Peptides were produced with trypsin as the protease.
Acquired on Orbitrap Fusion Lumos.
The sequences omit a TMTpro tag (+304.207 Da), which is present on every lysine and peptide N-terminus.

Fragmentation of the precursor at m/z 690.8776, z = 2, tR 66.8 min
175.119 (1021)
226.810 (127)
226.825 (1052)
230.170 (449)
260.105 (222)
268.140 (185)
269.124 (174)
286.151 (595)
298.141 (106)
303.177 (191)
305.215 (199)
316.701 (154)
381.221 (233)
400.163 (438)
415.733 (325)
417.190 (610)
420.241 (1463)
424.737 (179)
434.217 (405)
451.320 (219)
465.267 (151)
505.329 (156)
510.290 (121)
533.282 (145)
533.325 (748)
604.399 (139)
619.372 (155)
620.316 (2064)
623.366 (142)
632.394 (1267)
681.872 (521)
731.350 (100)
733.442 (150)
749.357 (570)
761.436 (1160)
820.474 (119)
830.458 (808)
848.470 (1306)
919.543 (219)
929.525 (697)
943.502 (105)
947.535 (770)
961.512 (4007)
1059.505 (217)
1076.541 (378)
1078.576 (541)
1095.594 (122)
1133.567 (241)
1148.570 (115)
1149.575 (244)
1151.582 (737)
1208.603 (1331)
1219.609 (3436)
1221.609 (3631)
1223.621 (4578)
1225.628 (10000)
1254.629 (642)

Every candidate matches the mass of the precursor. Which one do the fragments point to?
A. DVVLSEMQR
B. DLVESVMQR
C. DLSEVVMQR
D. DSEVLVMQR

Which one? B, DLVESVMQR.

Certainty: confident
What each peak is: [(175.119, "y1"), (286.151, "y2-NH3"), (303.177, "y2"), (305.215, "tag ion"), (417.190, "y3-NH3"), (420.241, "b1"), (434.217, "y3"), (505.329, "a2"), (533.282, "y4"), (533.325, "b2"), (604.399, "a3"), (620.316, "y5"), (632.394, "b3"), (681.872, "prec-H2O^2"), (731.350, "y6-H2O"), (733.442, "a4"), (749.357, "y6"), (761.436, "b4"), (820.474, "a5"), (830.458, "b5-H2O"), (848.470, "b5"), (919.543, "a6"), (929.525, "b6-H2O"), (943.502, "y8-H2O"), (947.535, "b6"), (961.512, "y8"), (1078.576, "b7")]